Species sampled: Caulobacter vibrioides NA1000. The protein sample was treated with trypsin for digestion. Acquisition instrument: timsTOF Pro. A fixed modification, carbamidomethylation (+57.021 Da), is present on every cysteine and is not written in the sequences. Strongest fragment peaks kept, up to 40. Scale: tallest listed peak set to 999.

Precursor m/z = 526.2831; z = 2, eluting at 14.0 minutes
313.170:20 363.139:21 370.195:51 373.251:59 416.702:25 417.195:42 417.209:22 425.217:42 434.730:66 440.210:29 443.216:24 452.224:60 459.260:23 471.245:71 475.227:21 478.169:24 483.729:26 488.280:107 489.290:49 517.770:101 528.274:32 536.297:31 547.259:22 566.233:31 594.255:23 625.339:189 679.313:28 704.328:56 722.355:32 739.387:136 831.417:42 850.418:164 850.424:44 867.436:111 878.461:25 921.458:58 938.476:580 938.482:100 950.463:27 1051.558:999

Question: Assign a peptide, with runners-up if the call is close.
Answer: IAQNHDVVR - 0.99

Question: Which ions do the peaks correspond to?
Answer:
y(3) +VVR 373.251
y(4) +D 488.280
y(5) +H 625.339
y(5)(2+) 313.170
y(6) +N 739.387
y(6)(2+) 370.195
y(7) +Q 867.436
y(8) +A 938.482
b(6) 679.313
y(6)-17 722.355
y(7)-17 850.418
y(7)-18(2+) 425.217
y(8)-17 921.458
b(5)-17 547.259
p-17(2+) 517.770
p 1051.558

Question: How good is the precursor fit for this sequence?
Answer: Error -5.1 ppm vs. calculated m/z 526.2858.

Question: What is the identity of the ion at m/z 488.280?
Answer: m/z 488.280 represents y(4), namely the last 4 residues (DVVR), charge 1+.

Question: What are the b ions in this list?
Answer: b6.

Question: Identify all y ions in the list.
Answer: y3, y4, y5, y6, y7 and y8.